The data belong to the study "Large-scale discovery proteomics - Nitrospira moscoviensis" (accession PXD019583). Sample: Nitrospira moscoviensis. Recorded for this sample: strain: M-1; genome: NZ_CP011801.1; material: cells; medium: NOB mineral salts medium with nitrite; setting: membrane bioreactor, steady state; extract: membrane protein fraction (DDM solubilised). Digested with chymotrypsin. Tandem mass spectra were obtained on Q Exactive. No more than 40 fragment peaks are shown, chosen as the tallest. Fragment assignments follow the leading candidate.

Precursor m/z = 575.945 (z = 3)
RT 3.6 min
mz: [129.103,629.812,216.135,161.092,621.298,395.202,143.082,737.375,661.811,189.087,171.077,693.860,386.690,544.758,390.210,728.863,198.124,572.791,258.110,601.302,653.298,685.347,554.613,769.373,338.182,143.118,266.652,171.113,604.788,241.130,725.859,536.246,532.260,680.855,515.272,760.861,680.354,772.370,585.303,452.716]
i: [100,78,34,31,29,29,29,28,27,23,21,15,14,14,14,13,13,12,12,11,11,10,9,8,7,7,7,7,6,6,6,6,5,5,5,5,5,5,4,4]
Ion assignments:
| m/z | ion |
|---|---|
| 266.652 | y4++ |
| 395.202 | y6++ |
| 452.716 | y7++ |
| 661.811 | y11++ |
| 725.859 | y12++ |
| 769.373 | y13++ |
| 189.087 | b2 |
| 515.272 | y4-NH3 |
| 772.370 | y6-NH3 |
| 386.690 | y6-NH3++ |
| 629.812 | y11-CH4SO++ |
| 653.298 | y11-NH3++ |
| 693.860 | y12-CH4SO++ |
| 737.375 | y13-CH4SO++ |
| 760.861 | y13-NH3++ |
| 171.077 | b2-H2O |
| 258.110 | b3-H2O |
| 161.092 | a2 |
| 554.613 | precursor-CH4SO+++ |
Best candidate: STSKGIM[Oxidation]TDQESRRN, probability 0.90
PTMs: oxidation on M7
Cleavages seen: 6 of 14
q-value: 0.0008
Measured neutral mass: 1724.813 Da
Peptide ends: one end was not made by the enzyme
Residues the ladder does not order: S1-T2, G5-T8, Q10-E11, S12-N15